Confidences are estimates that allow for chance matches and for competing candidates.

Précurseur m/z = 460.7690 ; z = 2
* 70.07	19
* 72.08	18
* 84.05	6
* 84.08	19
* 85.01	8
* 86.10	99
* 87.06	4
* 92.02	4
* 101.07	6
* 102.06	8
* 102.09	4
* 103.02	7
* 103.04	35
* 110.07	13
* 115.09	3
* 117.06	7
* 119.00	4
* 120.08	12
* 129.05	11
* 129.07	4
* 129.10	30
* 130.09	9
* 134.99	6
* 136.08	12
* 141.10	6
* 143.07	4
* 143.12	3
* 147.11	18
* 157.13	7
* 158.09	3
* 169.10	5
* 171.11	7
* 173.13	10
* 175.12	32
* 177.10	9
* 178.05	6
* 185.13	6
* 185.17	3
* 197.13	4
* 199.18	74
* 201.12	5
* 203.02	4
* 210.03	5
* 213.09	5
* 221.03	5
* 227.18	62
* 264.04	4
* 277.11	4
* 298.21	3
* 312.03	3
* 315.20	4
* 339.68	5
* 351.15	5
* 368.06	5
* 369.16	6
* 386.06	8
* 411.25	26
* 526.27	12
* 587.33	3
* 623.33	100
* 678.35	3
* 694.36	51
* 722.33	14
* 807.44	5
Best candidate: LLAPDVHR (prob. 99%)
Elemental formula: C41H69N13O11
Theoretical neutral mass: 919.5240 Da
Precursor error: -0.5 ppm
Share of listed intensity explained: 61%
Bond coverage: 6 of 7
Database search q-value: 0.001
Protein match: Ribose-phosphate pyrophosphokinase 3 (PRS3, P38689)
Protein positions: 8-15
Species: Saccharomyces cerevisiae
Ions assigned: immonium P at 70.07, immonium V at 72.08, immonium L/I at 86.10, immonium H at 110.07, int(AP-CO) at 141.10, int(LA-CO) at 157.13, y1-NH3 at 158.09, int(AP) at 169.10, y1 at 175.12, int(LA) at 185.13, a2 at 199.18, int(PD) at 213.09, b2 at 227.18, b3 at 298.21, y3 at 411.25, y4 at 526.27, y5 at 623.33, y6 at 694.36, y7 at 807.44

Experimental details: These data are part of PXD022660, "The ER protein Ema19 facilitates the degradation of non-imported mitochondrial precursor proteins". Species in the dataset: Chlamydomonas reinhardtii and Saccharomyces cerevisiae. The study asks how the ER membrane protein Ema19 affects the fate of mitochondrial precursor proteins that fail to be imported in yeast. Sample details: material: cell lysate; medium: full medium with 2% glucose; extract: GFP-Trap co-immunoprecipitation, on-bead tryptic digest. The protein sample was treated with trypsin for digestion. Source instrument: Q Exactive HF. Charge deconvolution was applied to those fragments whose charge was readable.